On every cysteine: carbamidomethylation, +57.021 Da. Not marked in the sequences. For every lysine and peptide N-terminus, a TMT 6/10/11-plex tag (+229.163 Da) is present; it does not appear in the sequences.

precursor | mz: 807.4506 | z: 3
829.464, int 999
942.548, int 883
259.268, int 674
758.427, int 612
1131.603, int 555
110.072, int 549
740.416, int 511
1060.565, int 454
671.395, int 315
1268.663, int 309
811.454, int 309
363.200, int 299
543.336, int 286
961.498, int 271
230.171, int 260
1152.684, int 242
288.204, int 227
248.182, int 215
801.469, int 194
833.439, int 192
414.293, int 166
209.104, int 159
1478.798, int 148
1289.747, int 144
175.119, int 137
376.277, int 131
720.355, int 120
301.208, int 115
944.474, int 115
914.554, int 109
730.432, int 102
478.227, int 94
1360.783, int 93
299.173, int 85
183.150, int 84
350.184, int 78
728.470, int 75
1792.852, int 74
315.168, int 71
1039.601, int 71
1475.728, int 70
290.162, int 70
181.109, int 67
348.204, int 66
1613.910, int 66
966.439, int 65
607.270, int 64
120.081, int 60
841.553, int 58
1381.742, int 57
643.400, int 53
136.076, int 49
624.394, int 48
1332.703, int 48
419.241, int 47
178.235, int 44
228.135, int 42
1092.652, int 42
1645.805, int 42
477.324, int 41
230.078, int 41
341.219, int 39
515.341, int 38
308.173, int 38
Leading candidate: ALEQSALPIHAVQLIEDTSR (prob. 0.99)
Molecular formula: C103[13C]4H179N28[15N]O34
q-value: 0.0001
Measured neutral mass: 2419.330 Da
Residues the ladder does not order: T18-S19
Fragment matches: 175.119: y(1) +R, 363.200: y(3) +TS, 478.227: y(4) +D, 607.270: y(5) +E, 720.355: y(6) +I, 833.439: y(7) +L, 961.498: y(8) +Q, 1060.565: y(9) +V, 1131.603: y(10) +A, 1268.663: y(11) +H, 1381.742: y(12) +I, 1478.798: y(13) +P, 301.208: b(1) +A, 414.293: b(2) +L, 543.336: b(3) +E, 671.395: b(4) +Q, 758.427: b(5) +S, 829.464: b(6) +A, 942.548: b(7) +L, 1039.601: b(8) +P, 1152.684: b(9) +I, 1289.747: b(10) +H, 1360.783: b(11) +A, 730.432: b(12)^2 +V, 944.474: y(8)-NH3, 740.416: b(5)-H2O, 811.454: b(6)-H2O, 515.341: a(3), 643.400: a(4), 801.469: a(6), 914.554: a(7), 181.109: internal HA-CO, 209.104: internal HA, 228.135: internal VQ, 299.173: internal AVQ, 308.173: internal HAV, 341.219: internal VQL, 348.204: internal PIH, 419.241: internal PIHA, 110.072: imm. H, 230.171: intact tag

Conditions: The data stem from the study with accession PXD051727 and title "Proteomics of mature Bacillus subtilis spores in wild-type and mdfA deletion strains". Sample: Bacillus subtilis PY79. The sample: strain: PY79; material: mature spores; extract: high pH reversed-phase peptide fraction; fraction: 4. The digesting enzyme was trypsin. MS used: Orbitrap Fusion.